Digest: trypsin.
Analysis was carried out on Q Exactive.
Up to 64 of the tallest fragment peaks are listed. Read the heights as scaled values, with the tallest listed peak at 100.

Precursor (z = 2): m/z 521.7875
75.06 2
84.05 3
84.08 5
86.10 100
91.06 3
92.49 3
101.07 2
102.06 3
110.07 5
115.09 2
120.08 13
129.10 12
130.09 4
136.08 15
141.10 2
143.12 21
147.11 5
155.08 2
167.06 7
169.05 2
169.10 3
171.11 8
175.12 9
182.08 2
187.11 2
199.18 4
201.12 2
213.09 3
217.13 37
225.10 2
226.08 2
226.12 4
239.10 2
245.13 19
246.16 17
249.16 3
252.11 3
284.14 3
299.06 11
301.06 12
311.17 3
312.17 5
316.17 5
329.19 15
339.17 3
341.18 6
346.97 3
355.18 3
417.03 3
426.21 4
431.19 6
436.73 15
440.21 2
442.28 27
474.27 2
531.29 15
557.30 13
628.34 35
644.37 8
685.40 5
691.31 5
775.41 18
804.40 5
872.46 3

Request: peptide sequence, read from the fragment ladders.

Charge 2+ and m/z 521.7875 put the neutral mass of the precursor at 1041.560 Da.

With water plus a proton (19.018) as the starting point, the y ladder from the C-terminus reads:
y1 175.12: +156.10 = R
y3 329.19: +154.07 = perhaps G + P (order unknown)
y4 442.28: +113.09 = L/I
y5 557.30: +115.02 = D
y6 628.34: +71.04 = A
y7 775.41: +147.07 = F
y8 872.46: +97.05 = P
From the final y ion to the whole peptide (MH+): 170.11 = perhaps A + V, or G + L/I (order unknown)

From these steps alone: <gap 170.11>PFADL<gap 154.07>R. Each L may be isoleucine.

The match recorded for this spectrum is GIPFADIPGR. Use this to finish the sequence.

170.11 Da is GI, whose residues add up to 170.106.
154.07 Da is PG, whose residues add up to 154.074.
The whole peptide comes to 1041.561 Da, against 1041.560 measured.

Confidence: 0.99
Peak identities: 86.10 (imm(L/I)), 120.08 (imm(F)), 143.12 (a2), 155.08 (internal-PG), 171.11 (b2), 175.12 (y1), 217.13 (internal-PF-CO), 245.13 (internal-PF), 312.17 (y3-NH3), 316.17 (internal-PFA), 329.19 (y3), 431.19 (internal-PFAD), 436.73 (y8²⁺), 442.28 (y4), 557.30 (y5), 628.34 (y6), 775.41 (y7), 872.46 (y8)